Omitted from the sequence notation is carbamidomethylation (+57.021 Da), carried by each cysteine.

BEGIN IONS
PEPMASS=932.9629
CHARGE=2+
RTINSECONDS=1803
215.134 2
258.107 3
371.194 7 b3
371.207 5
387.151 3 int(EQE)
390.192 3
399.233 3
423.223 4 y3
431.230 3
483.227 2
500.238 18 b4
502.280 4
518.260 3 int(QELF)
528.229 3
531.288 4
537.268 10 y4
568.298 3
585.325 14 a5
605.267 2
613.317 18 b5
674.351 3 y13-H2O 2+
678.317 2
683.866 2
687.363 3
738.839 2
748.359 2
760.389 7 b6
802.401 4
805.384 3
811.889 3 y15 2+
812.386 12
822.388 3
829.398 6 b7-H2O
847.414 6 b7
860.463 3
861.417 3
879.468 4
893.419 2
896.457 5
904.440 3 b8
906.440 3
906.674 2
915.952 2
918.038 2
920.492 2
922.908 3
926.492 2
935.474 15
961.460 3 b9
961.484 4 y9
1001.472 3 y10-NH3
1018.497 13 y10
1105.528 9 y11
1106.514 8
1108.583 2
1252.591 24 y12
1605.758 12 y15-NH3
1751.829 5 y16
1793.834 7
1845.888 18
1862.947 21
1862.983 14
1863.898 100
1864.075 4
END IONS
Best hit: LEQELFSGGNT[Dehydrated]GINFEK
Probability correct: 85%
Modifications: dehydration on T11
Molecular formula: C83H125N21O28
Precursor mass error: +5.9 ppm
Explained intensity: 37%
Cleavages seen: 11 of 16
Precursor neutral mass: 1863.911 Da

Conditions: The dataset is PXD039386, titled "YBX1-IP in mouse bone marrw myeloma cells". In terms of species, the sample is from Mus musculus. The sample: material: bone marrow myeloma cells; treatment: immunoprecipitation with anti-YBX1 antibody; extract: YBX1 immunoprecipitate, in-gel trypsin digest. Proteolytic enzyme: trypsin. The fragmentation method was CID, and the measurements were made on Q Exactive HF.